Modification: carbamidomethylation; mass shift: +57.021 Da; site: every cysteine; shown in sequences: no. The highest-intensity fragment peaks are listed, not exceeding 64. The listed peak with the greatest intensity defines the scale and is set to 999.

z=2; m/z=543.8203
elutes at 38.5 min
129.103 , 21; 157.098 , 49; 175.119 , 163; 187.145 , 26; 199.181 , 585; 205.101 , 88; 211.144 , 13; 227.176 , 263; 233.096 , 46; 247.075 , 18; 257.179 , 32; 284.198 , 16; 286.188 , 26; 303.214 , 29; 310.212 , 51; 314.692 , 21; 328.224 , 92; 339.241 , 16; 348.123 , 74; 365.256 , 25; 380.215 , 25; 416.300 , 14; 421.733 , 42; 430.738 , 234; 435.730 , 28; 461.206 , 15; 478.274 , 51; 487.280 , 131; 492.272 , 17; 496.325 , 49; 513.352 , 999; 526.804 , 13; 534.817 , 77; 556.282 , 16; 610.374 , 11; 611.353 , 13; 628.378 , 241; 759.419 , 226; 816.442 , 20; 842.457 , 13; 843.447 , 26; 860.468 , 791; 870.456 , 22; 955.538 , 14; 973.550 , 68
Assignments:
y1	175.119
y2	303.214
y3	416.300
y4	513.352
y4++	257.179
y5	628.378
y5++	314.692
y6	759.419
y6++	380.215
y7	860.468
y7++	430.738
y8	973.550
y8++	487.280
b2	227.176
b3	328.224
y2-NH3	286.188
y4-NH3	496.325
y5-H2O	610.374
y5-NH3	611.353
y7-H2O	842.457
y7-NH3	843.447
y7-H2O++	421.733
y8-H2O	955.538
y8-H2O++	478.274
b3-H2O	310.212
b5-H2O	556.282
a2	199.181
prec-H2O++	534.817
internal TM-CO	205.101
internal PI	211.144
internal TM	233.096
internal MD	247.075
internal PIK	339.241
internal TMD	348.123
internal LTMD	461.206
Call: LLTMDPIKR - high
Modified residues: none | Error: -0.6 ppm | Share of listed intensity explained: 95% | Backbone bonds with an ion: 8 of 8 | From protein: Cyclin-dependent kinase 8 (CDK8, P49336) | Order taken from the database: none

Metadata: Sample organism: Homo sapiens. The proteins had been digested by trypsin. Fragmentation = HCD.